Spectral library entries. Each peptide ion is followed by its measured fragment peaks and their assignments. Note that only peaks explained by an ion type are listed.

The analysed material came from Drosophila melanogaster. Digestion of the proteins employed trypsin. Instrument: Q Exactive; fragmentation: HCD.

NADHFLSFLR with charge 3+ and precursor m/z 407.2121
- {"mz": 110.072, "i": 52} immonium H
- {"mz": 112.087, "i": 5} immonium R-NH3
- {"mz": 120.081, "i": 100} immonium F
- {"mz": 158.092, "i": 18} a2
- {"mz": 175.119, "i": 50} y1
- {"mz": 183.113, "i": 4} int(LS-H2O)
- {"mz": 201.123, "i": 5} int(LS)
- {"mz": 207.113, "i": 15} int(SF-CO)
- {"mz": 225.097, "i": 4} int(DH-CO)
- {"mz": 235.108, "i": 9} int(SF)
- {"mz": 253.093, "i": 20} int(DH)
- {"mz": 257.139, "i": 5} int(HF-CO)
- {"mz": 271.176, "i": 15} y2-NH3
- {"mz": 285.133, "i": 7} int(HF)
- {"mz": 288.203, "i": 53} y2
- {"mz": 324.128, "i": 9} int(ADH)
- {"mz": 348.191, "i": 4} int(FLS)
- {"mz": 400.161, "i": 5} int(DHF)
- {"mz": 418.243, "i": 5} y3-NH3
- {"mz": 421.145, "i": 6} b4-NH3
- {"mz": 435.271, "i": 43} y3
- {"mz": 460.260, "i": 11} y7^2
- {"mz": 504.290, "i": 6} y4-H2O
- {"mz": 522.303, "i": 68} y4
- {"mz": 635.387, "i": 29} y5
- {"mz": 782.455, "i": 27} y6
Assignment confidence: firm, 99%